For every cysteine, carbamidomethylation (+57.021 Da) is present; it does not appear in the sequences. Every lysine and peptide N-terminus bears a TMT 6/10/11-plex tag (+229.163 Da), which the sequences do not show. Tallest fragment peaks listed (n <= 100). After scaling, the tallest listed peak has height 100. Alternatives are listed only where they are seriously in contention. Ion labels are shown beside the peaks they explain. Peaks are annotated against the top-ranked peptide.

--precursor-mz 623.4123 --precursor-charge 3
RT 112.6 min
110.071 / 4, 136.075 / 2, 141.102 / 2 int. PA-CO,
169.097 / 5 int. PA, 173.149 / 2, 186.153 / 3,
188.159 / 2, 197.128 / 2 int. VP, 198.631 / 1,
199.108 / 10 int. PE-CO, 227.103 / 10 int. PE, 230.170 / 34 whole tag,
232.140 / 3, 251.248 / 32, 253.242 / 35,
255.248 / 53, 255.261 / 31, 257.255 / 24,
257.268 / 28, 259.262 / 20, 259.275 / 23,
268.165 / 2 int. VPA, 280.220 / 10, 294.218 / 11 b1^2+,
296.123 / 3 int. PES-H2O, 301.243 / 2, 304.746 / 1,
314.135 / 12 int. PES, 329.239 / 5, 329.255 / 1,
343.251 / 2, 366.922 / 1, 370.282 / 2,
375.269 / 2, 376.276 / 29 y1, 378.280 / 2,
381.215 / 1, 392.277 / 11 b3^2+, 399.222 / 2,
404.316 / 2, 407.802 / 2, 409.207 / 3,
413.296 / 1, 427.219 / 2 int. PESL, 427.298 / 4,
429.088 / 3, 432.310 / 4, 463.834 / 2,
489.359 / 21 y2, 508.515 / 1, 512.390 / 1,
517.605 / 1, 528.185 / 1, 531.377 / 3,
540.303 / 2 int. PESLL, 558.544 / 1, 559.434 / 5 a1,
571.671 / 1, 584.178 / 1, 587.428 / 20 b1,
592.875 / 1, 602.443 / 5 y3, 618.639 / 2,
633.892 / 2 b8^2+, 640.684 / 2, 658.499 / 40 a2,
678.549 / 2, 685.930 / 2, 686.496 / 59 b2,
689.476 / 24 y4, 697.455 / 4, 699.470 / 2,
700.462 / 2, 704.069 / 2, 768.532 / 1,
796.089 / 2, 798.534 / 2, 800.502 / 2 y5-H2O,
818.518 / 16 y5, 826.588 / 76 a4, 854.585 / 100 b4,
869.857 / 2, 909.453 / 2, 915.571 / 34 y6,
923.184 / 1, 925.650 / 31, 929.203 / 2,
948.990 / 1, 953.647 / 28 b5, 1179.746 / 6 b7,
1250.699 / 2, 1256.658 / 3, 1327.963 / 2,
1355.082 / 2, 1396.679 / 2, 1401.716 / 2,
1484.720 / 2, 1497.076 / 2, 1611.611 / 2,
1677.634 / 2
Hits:
  KVPAVPESLLK (confidence 0.99)
Modifications: only the fixed ones | Backbone bonds with an ion: 10 of 10 | Source protein: Large ribosomal subunit protein uL30 (A0A3Q2CRE4) | Protein's organism: Cyprinodon variegatus | Order not shown by the fragments: none

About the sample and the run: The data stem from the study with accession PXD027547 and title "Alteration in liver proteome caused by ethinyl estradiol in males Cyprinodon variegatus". The sample was obtained from Cyprinodon variegatus. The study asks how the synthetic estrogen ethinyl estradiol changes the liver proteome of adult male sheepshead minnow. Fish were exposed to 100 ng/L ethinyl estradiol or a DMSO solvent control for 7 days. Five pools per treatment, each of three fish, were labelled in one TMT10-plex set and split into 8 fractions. Sample details: run type: fraction series; material: liver; sex: male; TMT mix: 5 ethinyl estradiol 100 ng/L pools and 5 solvent control (DMSO) pools; time: 7 days exposure. Peptides were generated by digestion with trypsin. Instrument: LTQ Orbitrap Elite.